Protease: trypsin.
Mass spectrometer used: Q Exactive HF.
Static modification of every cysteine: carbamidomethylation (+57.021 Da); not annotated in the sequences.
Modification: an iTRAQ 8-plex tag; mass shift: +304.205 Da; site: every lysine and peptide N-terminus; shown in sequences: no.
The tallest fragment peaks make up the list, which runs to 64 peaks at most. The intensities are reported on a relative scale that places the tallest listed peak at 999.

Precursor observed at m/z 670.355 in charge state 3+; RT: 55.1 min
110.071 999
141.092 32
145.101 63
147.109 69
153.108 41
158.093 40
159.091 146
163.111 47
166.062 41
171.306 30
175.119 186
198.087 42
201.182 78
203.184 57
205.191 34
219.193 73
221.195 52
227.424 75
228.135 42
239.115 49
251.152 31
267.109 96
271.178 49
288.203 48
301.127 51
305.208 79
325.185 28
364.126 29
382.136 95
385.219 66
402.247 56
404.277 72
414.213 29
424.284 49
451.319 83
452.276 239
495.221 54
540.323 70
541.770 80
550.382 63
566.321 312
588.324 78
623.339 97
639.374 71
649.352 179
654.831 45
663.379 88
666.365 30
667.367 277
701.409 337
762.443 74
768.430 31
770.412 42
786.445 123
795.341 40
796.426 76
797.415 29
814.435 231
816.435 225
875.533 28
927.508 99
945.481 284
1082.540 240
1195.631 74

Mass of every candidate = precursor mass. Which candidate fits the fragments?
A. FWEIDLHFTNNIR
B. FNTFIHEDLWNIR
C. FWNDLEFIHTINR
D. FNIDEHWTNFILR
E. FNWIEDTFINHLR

B, i.e. FNTFIHEDLWNIR. b and y ions matched: 5 for A, 16 for B, 3 for C, 4 for D and 4 for E.

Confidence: almost certain, 99%
Fragment assignments:
- 110.071: imm(H)
- 701.409: y5+
- 566.321: b2+
- 945.481: y7+
- 667.367: b3+
- 1082.540: y8+
- 452.276: b1+
- 814.435: b4+
- 816.435: y6+
- 175.119: y1+
- 649.352: b3-H2O+
- 159.091: imm(W)
- 786.445: a4+
- 927.508: b5+
- 267.109: HE internal
- 382.136: HED internal
- 541.770: y8++
- 588.324: y4+
- 796.426: b4-H2O+
- 1195.631: y9+
- 639.374: a3+
- 385.219: y3-NH3+
- 402.247: y3+
- 495.221: IHED internal
- 301.127: WN internal
- 239.115: HE-CO internal
- 271.178: y2-NH3+
- 424.284: a1+
- 288.203: y2+
- 654.831: b8++
- 228.135: NI internal
- 158.093: y1-NH3+
- 251.152: IH internal
- 797.415: b4-NH3+
- 414.213: LWN internal
- 364.126: HED-H2O internal